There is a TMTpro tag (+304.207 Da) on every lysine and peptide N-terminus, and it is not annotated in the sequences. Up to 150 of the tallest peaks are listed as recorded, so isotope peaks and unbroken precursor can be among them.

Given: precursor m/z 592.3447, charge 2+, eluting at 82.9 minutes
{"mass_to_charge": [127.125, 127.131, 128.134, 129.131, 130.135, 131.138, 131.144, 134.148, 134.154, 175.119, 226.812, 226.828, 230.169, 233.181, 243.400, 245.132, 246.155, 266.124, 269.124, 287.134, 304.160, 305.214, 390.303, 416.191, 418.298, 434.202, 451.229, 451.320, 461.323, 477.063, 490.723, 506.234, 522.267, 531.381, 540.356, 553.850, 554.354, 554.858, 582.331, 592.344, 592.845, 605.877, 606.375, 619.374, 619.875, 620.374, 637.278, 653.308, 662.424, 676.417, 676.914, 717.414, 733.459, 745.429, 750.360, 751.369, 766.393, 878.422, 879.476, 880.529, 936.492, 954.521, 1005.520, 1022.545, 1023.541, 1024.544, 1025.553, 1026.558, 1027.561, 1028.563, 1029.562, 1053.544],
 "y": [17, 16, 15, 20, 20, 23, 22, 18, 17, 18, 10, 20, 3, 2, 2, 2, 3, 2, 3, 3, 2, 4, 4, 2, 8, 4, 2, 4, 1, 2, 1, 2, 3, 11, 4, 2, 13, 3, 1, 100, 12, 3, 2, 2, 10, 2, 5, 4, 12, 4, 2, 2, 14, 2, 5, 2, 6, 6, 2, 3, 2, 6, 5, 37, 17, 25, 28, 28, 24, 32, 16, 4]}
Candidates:
- LLMAFER 99%
Elemental formula: C48[13C]7H91N11[15N]2O13S | Error: -0.6 ppm | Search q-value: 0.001 | Species: Bdellovibrio bacteriovorus | Observed mass: 1182.675 Da
Ion assignments: 127.125 reporter; 127.131 reporter; 128.134 reporter; 129.131 reporter; 130.135 reporter; 131.138 reporter; 131.144 reporter; 134.148 reporter; 134.154 reporter; 175.119 y1; 287.134 y2-NH3; 304.160 y2; 305.214 whole tag; 390.303 a1; 418.298 b1; 434.202 y3-NH3; 451.229 y3; 522.267 y4; 531.381 b2; 592.344 prec++; 592.845 prec++ iso1; 653.308 y5; 662.424 b3; 733.459 b4; 766.393 y6; 880.529 b5

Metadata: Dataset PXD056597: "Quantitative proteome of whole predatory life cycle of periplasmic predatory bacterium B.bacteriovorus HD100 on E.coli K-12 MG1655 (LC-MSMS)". The sample derives from Bdellovibrio bacteriovorus HD100. Experimental condition: strain: HD100 and K-12 MG1655; material: cell pellet; genotype: wild type; medium: Ca/HEPES buffer. The digest was prepared with trypsin. Mass spectrometer used: Orbitrap Fusion Lumos.